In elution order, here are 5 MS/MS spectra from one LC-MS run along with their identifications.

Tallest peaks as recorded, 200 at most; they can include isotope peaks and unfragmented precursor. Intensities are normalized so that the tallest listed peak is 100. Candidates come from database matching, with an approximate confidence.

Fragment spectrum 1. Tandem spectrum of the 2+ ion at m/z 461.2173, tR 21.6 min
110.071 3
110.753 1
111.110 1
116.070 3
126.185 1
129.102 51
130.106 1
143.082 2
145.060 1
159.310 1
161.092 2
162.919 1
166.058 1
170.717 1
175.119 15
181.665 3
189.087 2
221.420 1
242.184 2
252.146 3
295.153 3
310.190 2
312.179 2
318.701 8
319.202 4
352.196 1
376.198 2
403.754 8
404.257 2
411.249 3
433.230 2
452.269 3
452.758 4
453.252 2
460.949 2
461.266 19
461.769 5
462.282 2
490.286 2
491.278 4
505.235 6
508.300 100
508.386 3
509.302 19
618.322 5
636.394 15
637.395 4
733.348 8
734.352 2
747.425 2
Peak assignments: y1 +R 175.119, y3 +NS 376.198, y4 +E 505.235, y5 +I 618.322, y6 +D 733.348, b2 +ST 189.087, a2 161.092, y6 M+1 734.352
Peptide: STDIENSR
Confidence: fairly confident, 90%
PTMs: none | Elemental formula: C35H60N12O17 | Error: +0.1 ppm | Intensity explained: 12% | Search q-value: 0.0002 | Protein match: Signal transduction histidine-protein kinase/phosphatase MprB (mprB, P9WGL1) | Protein's organism: Mycobacterium tuberculosis

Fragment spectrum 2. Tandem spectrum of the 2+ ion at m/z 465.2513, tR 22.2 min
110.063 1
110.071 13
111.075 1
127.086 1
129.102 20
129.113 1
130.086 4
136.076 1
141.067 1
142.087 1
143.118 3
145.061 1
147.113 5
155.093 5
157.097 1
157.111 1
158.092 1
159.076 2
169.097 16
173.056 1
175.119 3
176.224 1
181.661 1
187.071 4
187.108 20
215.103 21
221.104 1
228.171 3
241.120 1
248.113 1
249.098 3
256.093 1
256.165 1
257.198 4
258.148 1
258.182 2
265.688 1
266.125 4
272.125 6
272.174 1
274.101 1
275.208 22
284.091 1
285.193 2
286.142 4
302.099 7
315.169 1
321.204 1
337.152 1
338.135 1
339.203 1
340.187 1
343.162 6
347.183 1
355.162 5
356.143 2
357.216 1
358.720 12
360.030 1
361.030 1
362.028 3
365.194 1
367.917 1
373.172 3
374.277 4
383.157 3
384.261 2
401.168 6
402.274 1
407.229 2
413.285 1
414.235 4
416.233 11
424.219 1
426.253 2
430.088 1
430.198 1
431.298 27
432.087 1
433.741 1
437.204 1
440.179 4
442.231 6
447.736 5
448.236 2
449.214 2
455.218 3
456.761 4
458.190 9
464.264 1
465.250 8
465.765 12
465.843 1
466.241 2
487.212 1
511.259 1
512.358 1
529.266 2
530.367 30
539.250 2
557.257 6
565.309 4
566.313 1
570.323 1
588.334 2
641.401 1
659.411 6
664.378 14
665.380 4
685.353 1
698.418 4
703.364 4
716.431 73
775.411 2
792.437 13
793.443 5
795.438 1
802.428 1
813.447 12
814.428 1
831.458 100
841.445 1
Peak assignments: y1 +R 175.119, y4 +VYQ 565.309, y5 +V 664.378, y6 +Q 792.437, b2 +HQ 266.125, b3 +V 365.194, y1-NH3 158.092, y3-NH3 449.214, y6-NH3 775.411, b2-H2O 248.113, b2-NH3 249.098, b3-H2O 347.183, parent 2+ 465.250, immonium H 110.071, immonium R 129.113, immonium Y 136.076, immonium H M+1 111.075, y4 M+1 566.313, y5 M+1 665.380, y6 M+1 793.443
Peptide: HQVVYQR
Confidence: fairly confident, 90%
PTMs: none | Elemental formula: C41H64N14O11 | Error: +0.2 ppm | Intensity explained: 13% | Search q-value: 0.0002 | Protein match: Probable S-adenosylmethionine-dependent methyltransferase Rv3030 (Rv3030, P9WJZ1) | Protein's organism: Mycobacterium tuberculosis
Looks chimeric with: VDGEVGVKK, charge 2, m/z 465.77; its peaks: y1 147.113, b2 215.103, b3 272.125, y2 275.208, y3 374.277, b4 401.168, y4 431.298, y5 530.367, b6 557.257, y6 659.411, y7 716.431, y8 831.458

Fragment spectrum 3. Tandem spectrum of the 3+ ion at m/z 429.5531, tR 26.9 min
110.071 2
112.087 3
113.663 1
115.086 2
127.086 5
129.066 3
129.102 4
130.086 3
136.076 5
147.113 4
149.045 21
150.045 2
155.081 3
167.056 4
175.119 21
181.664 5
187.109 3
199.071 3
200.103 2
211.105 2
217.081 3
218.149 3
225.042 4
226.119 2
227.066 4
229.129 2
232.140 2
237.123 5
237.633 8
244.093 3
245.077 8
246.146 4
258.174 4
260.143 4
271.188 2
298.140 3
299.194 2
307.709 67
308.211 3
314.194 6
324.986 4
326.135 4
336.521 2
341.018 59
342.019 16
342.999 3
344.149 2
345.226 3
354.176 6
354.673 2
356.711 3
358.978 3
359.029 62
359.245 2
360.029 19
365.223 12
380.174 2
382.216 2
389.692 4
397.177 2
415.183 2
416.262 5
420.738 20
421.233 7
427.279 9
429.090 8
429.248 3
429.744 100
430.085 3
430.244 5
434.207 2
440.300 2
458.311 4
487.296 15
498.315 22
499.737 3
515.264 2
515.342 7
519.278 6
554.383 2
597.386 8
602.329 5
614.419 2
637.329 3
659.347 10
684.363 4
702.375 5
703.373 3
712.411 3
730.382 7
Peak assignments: y1 +K 147.113, y2 +A 218.149, y7 637.329, b3 +QRP 382.216, b4 +H 519.278, b4 2+ 260.143, b6 2+ +MG 354.176, b7 2+ +A 389.692, b9 2+ +YG 499.737, y1-H2O 129.102, y1-NH3 130.086, immonium H 110.071, immonium R-NH3 112.087, immonium Y 136.076, b6 2+ M+1 354.673
Peptide: QRPHMGAYGAAK
Confidence: fairly confident, 90%
PTMs: none | Elemental formula: C55H87N19O15S | Error: +1.9 ppm | Intensity explained: 7% | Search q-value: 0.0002 | Protein match: Probable oxidoreductase (Rv0765c, I6WZD9) | Protein's organism: Mycobacterium tuberculosis
Looks chimeric with: GAAGDAAIGR, charge 2, m/z 429.73; its peaks: b2 129.066, y1 175.119, b3 200.103, y2 232.140, y3 345.226, y4 416.262, y5 487.296, y6 602.329, y7 659.347, y8 730.382

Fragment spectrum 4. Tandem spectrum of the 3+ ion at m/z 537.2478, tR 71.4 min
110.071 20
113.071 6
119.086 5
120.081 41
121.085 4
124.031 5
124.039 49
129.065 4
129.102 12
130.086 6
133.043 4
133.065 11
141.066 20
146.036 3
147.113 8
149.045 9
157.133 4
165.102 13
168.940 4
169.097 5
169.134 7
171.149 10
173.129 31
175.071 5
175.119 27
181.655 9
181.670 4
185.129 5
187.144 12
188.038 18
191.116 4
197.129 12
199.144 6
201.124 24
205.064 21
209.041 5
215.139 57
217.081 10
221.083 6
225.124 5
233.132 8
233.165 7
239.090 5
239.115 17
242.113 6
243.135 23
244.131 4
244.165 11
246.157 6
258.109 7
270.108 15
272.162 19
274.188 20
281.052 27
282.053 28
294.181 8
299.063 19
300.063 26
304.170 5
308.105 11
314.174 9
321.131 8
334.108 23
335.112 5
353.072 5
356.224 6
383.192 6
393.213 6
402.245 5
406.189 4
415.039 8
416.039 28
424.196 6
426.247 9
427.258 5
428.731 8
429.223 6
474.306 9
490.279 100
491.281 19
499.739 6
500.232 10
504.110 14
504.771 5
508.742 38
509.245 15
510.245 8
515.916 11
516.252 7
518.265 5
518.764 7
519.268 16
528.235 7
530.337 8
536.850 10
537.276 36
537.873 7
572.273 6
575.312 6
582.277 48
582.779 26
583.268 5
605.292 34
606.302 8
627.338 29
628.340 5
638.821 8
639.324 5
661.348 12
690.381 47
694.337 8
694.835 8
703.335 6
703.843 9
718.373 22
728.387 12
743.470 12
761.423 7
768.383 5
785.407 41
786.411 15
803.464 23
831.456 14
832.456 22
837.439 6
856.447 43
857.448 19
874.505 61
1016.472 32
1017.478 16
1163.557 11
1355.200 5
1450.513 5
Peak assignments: y1 +R 175.119, y2 +A 246.157, y4 +PF 490.279, y5 +H 627.338, y5 2+ 314.174, y6 +T 728.387, y7 +G 785.407, y7 2+ 393.213, y8 +A 856.447, y8 2+ 428.731, y9 +C[+57.0215] 1016.472, y9 2+ 508.742, y10 +F 1163.557, y10 2+ 582.277, y11 2+ +L 638.821, y12 2+ +E 703.335, b2 +GM[+15.9949] 205.064, b3 +E 334.108, y7-NH3 768.383, y9-H2O 2+ 499.739, y9-NH3 2+ 500.232, y12-H2O 2+ 694.337, b2-CH4SO 141.066, b3-CH4SO 270.108, b4-CH4SO 383.192, parent-CH4SO 3+ 515.916, immonium H 110.071, immonium F 120.081, immonium C(cam) 133.043, immonium F M+1 121.085, b3 M+1 335.112, y4 M+1 491.281, y9 2+ M+1 509.245, parent-CH4SO 3+ M+1 516.252, y10 2+ M+1 582.779, y5 M+1 628.340, y11 2+ M+1 639.324, y12-H2O 2+ M+1 694.835, y12 2+ M+1 703.843, y7 M+1 786.411, y8 M+1 857.448, y9 M+1 1017.478
Peptide: GM[+15.9949]ELFC[+57.0215]AGTHPFAR
Confidence: confident, 99%
PTMs: oxidation on M2 and carbamidomethylation on C6 | Elemental formula: C70H104N20O20S2 | Error: +2.4 ppm | Intensity explained: 40% | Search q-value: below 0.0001 | Protein match: Putative glutamate--cysteine ligase 2 (Rv0433, P9WPK9) | Protein's organism: Mycobacterium tuberculosis
Looks chimeric with: SLALSEVTVR, charge 2, m/z 537.81; its peaks: b2 201.124, b3 272.162, y2 274.188, y4 474.306, y6 690.381, y7 803.464, y8 874.505

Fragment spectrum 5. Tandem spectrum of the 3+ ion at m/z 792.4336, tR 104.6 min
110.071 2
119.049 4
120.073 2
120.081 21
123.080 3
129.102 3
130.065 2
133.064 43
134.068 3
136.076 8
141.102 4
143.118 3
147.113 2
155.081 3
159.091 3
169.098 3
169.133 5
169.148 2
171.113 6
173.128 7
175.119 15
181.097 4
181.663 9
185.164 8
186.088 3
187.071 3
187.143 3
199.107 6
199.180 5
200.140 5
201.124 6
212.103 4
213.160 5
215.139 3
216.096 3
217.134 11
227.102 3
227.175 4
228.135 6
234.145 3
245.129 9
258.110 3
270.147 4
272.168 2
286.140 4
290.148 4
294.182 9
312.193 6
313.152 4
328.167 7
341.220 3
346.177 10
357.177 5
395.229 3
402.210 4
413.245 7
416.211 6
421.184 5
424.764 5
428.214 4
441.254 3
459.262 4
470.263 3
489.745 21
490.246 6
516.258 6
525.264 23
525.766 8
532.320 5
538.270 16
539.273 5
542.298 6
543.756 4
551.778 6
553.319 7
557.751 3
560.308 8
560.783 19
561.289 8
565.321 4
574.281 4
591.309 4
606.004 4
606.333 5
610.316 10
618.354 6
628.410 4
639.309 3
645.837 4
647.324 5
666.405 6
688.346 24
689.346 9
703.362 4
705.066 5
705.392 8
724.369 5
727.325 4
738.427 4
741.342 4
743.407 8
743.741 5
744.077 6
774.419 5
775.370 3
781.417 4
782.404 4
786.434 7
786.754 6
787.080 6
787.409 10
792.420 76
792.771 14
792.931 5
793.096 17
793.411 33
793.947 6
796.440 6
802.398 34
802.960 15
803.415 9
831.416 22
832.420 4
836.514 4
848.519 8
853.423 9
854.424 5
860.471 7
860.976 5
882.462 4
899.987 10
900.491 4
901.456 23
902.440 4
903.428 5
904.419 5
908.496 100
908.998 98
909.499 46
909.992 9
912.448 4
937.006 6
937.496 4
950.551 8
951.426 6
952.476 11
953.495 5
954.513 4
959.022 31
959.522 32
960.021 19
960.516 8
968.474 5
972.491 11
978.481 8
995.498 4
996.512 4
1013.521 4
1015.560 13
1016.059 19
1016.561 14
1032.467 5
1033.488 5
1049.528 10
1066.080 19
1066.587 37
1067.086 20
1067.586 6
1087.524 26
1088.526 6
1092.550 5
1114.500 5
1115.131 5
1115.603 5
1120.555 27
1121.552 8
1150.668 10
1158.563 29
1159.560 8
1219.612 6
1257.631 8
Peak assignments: y1 +R 175.119, y2 +P 272.168, y7 848.519, y7 2+ 424.764, y14 2+ 738.427, y17 2+ +PDQ 908.496, y18 2+ +T 959.022, y19 2+ +L 1015.560, y20 2+ +T 1066.080, y21 3+ +P 743.407, b2 +FP 245.129, b3 +T 346.177, b4 +L 459.262, b5 +T 560.308, y17-NH3 2+ 899.987, b3-H2O 328.167, b4-H2O 441.254, b5-H2O 542.298, a2 217.134, parent-H2O 3+ 786.434, parent-NH3 3+ 786.754, int(AGV) 228.135, int(PTL-H2O) 294.182, int(PTL) 312.193, int(AGVI) 341.220, immonium H 110.071, immonium F 120.081, y21 3+ M+1 743.741, y21 3+ M+2 744.077, y17-NH3 2+ M+1 900.491, y17 2+ M+1 908.998, y17 2+ M+2 909.499, y18 2+ M+1 959.522, y18 2+ M+2 960.021, y18 2+ M+3 960.516, y19 2+ M+1 1016.059, y19 2+ M+2 1016.561, y20 2+ M+1 1066.587, y20 2+ M+2 1067.086, y20 2+ M+3 1067.586
Peptide: FPTLTPDQAAGVITDAIVHRPR
Confidence: fairly confident, 90%
PTMs: none | Elemental formula: C106H171N31O31 | Error: +1.4 ppm | Intensity explained: 37% | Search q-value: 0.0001 | Protein match: Uncharacterized oxidoreductase Rv1543 (Rv1543, P9WGS1) | Protein's organism: Mycobacterium tuberculosis
Looks chimeric with: RASSPFGQFAAVADAVNPAVMDR, charge 3, m/z 793.06; its peaks: y2 290.148, b4 402.210, y3 421.184, y6 688.346, b8 831.416, y8 901.456, y9 972.491, b9 978.481, y10 1087.524, b11 1120.555, y11 1158.563, y12 1257.631

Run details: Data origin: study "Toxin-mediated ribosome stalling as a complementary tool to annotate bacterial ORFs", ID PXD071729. The sample material stems from Mycobacterium tuberculosis H37Rv. The protein sample was treated with trypsin for digestion. Mass spectrometer used: Orbitrap Eclipse.